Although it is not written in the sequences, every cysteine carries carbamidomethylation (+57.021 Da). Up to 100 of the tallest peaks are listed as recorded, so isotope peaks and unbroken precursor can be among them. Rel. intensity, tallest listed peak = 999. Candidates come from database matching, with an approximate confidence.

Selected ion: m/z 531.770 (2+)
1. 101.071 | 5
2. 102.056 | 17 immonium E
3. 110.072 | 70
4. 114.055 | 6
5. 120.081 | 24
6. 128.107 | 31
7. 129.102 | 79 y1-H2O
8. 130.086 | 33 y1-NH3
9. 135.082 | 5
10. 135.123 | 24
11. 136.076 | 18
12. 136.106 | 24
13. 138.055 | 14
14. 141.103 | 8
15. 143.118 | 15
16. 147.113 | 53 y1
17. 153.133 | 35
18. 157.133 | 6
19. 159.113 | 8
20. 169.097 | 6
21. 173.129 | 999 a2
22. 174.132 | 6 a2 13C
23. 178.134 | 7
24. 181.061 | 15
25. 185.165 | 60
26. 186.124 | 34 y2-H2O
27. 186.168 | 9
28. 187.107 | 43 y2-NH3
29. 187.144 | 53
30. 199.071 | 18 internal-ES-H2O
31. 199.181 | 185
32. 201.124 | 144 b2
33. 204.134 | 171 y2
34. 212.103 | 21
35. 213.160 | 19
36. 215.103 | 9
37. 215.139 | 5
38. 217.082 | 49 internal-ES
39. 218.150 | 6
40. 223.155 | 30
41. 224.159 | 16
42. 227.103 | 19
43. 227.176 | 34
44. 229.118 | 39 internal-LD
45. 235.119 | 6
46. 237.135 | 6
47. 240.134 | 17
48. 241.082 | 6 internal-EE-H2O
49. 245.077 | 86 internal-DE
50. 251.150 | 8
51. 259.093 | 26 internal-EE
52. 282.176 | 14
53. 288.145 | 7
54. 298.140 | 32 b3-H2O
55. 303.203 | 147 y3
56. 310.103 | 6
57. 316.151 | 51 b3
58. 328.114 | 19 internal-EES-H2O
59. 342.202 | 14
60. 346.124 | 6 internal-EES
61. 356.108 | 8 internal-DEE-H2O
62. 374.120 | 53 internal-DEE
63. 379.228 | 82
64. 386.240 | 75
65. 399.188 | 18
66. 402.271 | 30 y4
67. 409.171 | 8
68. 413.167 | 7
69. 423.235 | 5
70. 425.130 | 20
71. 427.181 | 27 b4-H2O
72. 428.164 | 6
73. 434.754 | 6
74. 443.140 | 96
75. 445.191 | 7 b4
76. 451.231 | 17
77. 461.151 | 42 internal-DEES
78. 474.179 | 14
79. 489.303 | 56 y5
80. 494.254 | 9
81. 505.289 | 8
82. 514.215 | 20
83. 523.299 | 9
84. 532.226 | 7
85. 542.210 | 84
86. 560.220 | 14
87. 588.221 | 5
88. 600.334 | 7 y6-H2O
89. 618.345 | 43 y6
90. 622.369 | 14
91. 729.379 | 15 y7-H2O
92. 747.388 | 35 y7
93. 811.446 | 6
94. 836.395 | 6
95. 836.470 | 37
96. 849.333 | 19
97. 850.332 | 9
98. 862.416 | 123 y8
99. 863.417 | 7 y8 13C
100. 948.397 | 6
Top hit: SLDEESVVGK
Match confidence: 99%
Modified residues: none; Theoretical neutral mass: 1061.5241 Da; Matched intensity: 63%; Cleavages seen: 8 of 9; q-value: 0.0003; Source protein: Phospholipid scramblase 1 (Plscr1, Q9JJ00); Species: Mus musculus; Measured neutral mass: 1061.525 Da; Order not shown by the fragments: S1-L2

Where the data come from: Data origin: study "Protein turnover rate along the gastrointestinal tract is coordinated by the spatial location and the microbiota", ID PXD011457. The sample was sourced from Mus musculus. Experimental condition: treatment: germ-free. Protease: trypsin. Spectra were acquired by HCD fragmentation.